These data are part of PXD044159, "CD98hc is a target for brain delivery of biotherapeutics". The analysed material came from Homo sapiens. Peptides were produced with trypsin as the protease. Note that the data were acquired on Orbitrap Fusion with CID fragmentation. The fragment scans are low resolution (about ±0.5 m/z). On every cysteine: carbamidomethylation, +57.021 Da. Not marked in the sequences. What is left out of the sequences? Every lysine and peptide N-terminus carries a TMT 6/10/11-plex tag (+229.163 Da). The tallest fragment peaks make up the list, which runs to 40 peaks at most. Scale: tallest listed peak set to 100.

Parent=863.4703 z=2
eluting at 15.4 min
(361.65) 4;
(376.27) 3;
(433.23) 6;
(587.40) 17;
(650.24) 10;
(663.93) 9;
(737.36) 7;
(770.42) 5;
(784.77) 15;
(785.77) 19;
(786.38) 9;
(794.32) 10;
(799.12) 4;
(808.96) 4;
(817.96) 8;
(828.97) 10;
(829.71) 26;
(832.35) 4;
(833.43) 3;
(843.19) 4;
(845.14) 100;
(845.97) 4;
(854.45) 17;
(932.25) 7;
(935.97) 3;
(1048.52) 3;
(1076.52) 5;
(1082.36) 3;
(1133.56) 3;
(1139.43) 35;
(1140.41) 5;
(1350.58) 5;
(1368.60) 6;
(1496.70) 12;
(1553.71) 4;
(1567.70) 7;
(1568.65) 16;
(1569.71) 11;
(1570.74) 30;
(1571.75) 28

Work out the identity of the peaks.
- 376.27: y1 +K
- 433.23: y2 +G
- 650.24: y4 +GC
- 737.36: y5 +S
- 794.32: y6 +G
- 1082.36: y9 +GCA
- 1139.43: y10 +G
- 587.40: b1 +K
- 1076.52: b7
- 1133.56: b8 +G
- 1350.58: b10 +CG
- 1048.52: a7
- 854.45: prec-H2O++
- 1140.41: y10 M+1

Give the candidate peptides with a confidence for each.
KGGCAGSGCGK
Match confidence: 99%

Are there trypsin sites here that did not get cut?
The count is 1, after K1.

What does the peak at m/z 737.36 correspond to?
The m/z 737.36 peak is y5, meaning the last 5 residues (SGCGK), charge 1+.

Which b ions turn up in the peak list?
b1, b7, b8 and b10.

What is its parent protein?
Collagen alpha-1(IV) chain (COL4A1, P02462), residues 28 to 38.